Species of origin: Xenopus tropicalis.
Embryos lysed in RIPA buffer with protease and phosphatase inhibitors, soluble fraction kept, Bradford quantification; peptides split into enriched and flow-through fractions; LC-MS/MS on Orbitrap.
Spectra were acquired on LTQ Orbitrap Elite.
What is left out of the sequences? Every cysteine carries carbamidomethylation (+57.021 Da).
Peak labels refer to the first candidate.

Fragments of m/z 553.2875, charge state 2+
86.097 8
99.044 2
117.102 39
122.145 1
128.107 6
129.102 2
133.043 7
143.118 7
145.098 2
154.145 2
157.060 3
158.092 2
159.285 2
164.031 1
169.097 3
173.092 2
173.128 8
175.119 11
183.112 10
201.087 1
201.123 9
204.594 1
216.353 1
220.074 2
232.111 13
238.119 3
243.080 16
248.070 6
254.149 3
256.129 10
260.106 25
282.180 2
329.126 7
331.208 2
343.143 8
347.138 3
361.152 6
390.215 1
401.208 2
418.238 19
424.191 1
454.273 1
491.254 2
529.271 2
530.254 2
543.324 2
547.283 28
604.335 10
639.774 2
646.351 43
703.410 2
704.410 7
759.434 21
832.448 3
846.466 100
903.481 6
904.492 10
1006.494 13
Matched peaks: 86.097: Imm-L/I, 133.043: Imm-C(cam), 158.092: y1-NH3, 173.128: SL-CO internal, 175.119: y1, 183.112: SL-H2O internal, 201.123: SL internal, 220.074: CS-CO internal, 232.111: a2, 248.070: CS internal, 260.106: b2, 329.126: b3-H2O, 331.208: y3, 343.143: CSL-H2O internal, 347.138: b3, 361.152: CSL internal, 418.238: y4, 529.271: y5-H2O, 530.254: y5-NH3, 547.283: y5, 646.351: y6, 759.434: y7, 846.466: y8, 1006.494: y9
First choice: VCSLVESGVR 0.99
PTMs: only the fixed ones
Precursor neutral mass: 1104.560 Da
Order not fixed by the main ion series: G8-V9